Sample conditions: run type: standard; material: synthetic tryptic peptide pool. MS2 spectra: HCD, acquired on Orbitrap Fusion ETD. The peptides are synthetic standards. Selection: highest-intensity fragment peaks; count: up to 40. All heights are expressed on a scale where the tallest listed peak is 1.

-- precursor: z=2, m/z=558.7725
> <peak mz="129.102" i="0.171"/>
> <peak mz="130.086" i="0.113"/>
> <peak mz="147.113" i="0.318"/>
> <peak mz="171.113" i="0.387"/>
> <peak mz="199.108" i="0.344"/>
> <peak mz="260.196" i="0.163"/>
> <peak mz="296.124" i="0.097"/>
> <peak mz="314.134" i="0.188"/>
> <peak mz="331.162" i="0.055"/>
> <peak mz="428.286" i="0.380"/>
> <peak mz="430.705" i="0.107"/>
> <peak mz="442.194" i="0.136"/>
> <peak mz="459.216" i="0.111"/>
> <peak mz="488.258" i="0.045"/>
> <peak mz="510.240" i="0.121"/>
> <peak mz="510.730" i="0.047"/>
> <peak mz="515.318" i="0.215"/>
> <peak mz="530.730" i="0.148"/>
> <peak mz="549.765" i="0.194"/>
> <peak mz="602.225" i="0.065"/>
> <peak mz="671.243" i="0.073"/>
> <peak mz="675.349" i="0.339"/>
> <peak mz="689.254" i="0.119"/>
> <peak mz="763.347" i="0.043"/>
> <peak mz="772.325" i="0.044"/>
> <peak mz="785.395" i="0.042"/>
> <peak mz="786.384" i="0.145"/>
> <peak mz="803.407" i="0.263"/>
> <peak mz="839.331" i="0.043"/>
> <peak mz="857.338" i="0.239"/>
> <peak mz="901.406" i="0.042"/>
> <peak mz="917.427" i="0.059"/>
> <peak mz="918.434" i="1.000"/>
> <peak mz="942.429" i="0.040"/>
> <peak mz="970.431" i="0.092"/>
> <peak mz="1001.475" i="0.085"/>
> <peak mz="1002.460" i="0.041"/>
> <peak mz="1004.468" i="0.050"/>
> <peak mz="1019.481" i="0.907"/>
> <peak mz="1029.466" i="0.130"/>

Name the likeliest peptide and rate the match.
PTDQC(+57.02)SPALK, near certain, 99%

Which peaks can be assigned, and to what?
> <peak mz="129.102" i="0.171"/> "y1-H2O"
> <peak mz="130.086" i="0.113"/> "y1-NH3"
> <peak mz="147.113" i="0.318"/> "y1"
> <peak mz="171.113" i="0.387"/> "a2"
> <peak mz="199.108" i="0.344"/> "b2"
> <peak mz="260.196" i="0.163"/> "y2"
> <peak mz="296.124" i="0.097"/> "b3-H2O"
> <peak mz="314.134" i="0.188"/> "b3"
> <peak mz="331.162" i="0.055"/> "unknown"
> <peak mz="428.286" i="0.380"/> "y4"
> <peak mz="430.705" i="0.107"/> "unknown"
> <peak mz="442.194" i="0.136"/> "b4"
> <peak mz="459.216" i="0.111"/> "unknown"
> <peak mz="488.258" i="0.045"/> "unknown"
> <peak mz="510.240" i="0.121"/> "y9^2"
> <peak mz="510.730" i="0.047"/> "unknown"
> <peak mz="515.318" i="0.215"/> "y5"
> <peak mz="530.730" i="0.148"/> "unknown"
> <peak mz="549.765" i="0.194"/> "prec-H2O^2"
> <peak mz="602.225" i="0.065"/> "b5"
> <peak mz="671.243" i="0.073"/> "b6-H2O"
> <peak mz="675.349" i="0.339"/> "y6"
> <peak mz="689.254" i="0.119"/> "b6"
> <peak mz="763.347" i="0.043"/> "unknown"
> <peak mz="772.325" i="0.044"/> "unknown"
> <peak mz="785.395" i="0.042"/> "y7-H2O"
> <peak mz="786.384" i="0.145"/> "y7-NH3"
> <peak mz="803.407" i="0.263"/> "y7"
> <peak mz="839.331" i="0.043"/> "b8-H2O"
> <peak mz="857.338" i="0.239"/> "b8"
> <peak mz="901.406" i="0.042"/> "y8-NH3"
> <peak mz="917.427" i="0.059"/> "unknown"
> <peak mz="918.434" i="1.000"/> "y8"
> <peak mz="942.429" i="0.040"/> "a9"
> <peak mz="970.431" i="0.092"/> "b9"
> <peak mz="1001.475" i="0.085"/> "y9-H2O"
> <peak mz="1002.460" i="0.041"/> "y9-NH3"
> <peak mz="1004.468" i="0.050"/> "unknown"
> <peak mz="1019.481" i="0.907"/> "y9"
> <peak mz="1029.466" i="0.130"/> "unknown"

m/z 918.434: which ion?
Ion y8 is the peak at m/z 918.434: the last 8 residues (DQCSPALK), charge 1+.